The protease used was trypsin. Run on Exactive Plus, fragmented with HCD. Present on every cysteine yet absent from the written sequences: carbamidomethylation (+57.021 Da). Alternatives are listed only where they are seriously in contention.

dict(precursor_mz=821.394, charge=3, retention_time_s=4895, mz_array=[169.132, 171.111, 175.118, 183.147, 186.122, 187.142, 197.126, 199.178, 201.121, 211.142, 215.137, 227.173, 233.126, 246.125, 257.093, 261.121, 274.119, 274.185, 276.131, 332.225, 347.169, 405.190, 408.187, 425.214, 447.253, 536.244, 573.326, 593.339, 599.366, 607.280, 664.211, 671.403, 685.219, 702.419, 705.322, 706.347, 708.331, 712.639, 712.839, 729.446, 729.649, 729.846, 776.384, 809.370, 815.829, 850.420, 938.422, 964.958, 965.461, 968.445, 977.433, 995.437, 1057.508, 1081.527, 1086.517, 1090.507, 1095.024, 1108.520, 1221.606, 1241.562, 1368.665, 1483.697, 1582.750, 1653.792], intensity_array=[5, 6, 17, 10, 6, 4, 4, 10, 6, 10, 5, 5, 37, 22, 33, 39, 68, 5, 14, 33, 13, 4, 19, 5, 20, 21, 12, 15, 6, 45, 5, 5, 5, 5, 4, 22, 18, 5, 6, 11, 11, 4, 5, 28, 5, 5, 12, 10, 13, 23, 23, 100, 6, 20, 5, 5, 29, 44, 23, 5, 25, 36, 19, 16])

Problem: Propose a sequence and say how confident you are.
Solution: ICPYFQAVDFLIGETTCDGKK, confident

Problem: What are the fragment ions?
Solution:
m/z 332.23: y3
m/z 447.25: y4
m/z 607.28: y5
m/z 708.33: y6
m/z 405.19: y7++
m/z 938.42: y8
m/z 995.44: y9
m/z 1108.52: y10
m/z 1221.61: y11
m/z 1368.67: y12
m/z 1483.70: y13
m/z 1582.75: y14
m/z 964.96: y17++
m/z 1095.02: y19++
m/z 274.12: b2
m/z 809.37: b6
m/z 1241.56: b10
m/z 1653.79: b14
m/z 977.43: y9-H2O
m/z 1090.51: y10-H2O
m/z 1086.52: y19-NH3++
m/z 246.13: a2
m/z 171.11: internal-AV
m/z 186.12: internal-GK
m/z 199.18: internal-LI-CO
m/z 227.17: internal-LI
m/z 233.13: internal-PY-CO
m/z 261.12: internal-PY
m/z 276.13: internal-FQ
m/z 347.17: internal-FQA
m/z 408.19: internal-PYF
m/z 536.24: internal-PYFQ
m/z 706.35: internal-PYFQAV
m/z 965.46: y17++ M+1

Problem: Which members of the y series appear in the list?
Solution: y3, y4, y5, y6, y7, y8, y9, y10, y11, y12, y13, y14, y17 and y19.

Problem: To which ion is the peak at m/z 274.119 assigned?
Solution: The ion at m/z 274.119 is b2, corresponding to the first 2 residues (IC), charge 1+.

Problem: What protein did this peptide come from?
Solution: 2-hydroxyglutaryl-CoA dehydratase, D-component (Moth_1418, Q2RIK8), residues 140 to 160; it is shared, with other genes numbering 1.